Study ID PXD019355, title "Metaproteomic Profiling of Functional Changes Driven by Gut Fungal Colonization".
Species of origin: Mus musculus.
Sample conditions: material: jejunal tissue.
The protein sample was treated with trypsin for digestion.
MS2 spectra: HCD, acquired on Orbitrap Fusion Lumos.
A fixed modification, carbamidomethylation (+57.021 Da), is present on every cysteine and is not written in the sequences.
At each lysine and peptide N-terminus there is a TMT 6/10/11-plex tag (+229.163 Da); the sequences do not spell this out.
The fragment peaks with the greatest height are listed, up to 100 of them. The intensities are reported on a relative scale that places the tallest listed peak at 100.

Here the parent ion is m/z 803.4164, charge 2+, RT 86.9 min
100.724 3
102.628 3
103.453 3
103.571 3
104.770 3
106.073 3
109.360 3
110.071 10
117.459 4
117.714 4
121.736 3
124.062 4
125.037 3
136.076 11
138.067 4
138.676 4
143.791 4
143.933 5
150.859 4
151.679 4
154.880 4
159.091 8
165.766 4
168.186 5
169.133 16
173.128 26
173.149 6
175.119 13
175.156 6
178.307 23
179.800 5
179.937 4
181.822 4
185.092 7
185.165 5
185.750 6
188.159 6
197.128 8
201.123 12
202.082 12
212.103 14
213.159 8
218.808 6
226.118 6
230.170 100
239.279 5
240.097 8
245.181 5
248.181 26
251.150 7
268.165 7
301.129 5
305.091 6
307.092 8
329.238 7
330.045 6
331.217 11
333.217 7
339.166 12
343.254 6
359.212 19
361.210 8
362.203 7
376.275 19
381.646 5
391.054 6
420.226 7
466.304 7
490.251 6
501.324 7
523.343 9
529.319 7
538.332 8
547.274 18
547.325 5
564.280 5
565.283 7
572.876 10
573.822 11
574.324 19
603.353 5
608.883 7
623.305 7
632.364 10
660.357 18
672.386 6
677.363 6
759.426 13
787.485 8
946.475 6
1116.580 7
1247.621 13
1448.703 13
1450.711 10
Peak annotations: [(175.12, "y(1) +R"), (946.48, "y(9)"), (1116.58, "y(11) +GI"), (1247.62, "y(12) +M"), (359.21, "b(1) +E"), (490.25, "b(2) +M"), (547.27, "b(3) +G"), (660.36, "b(4) +I"), (759.43, "b(5) +V"), (331.22, "a(1)"), (632.36, "a(4)"), (159.09, "immonium W"), (230.17, "intact tag")]
Putative IDs:
* EMGIVPSWGGTSR (confidence 0.99)
Chemical formula: C67[13C]4H113N18[15N]O21S | Calculated mass: 1604.8184 Da | Precursor mass error: -0.1 ppm | Matched intensity: 29% | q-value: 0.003 | Protein's organism: Mus musculus | Precursor neutral mass: 1604.818 Da | Residues the ladder does not order: P6-S12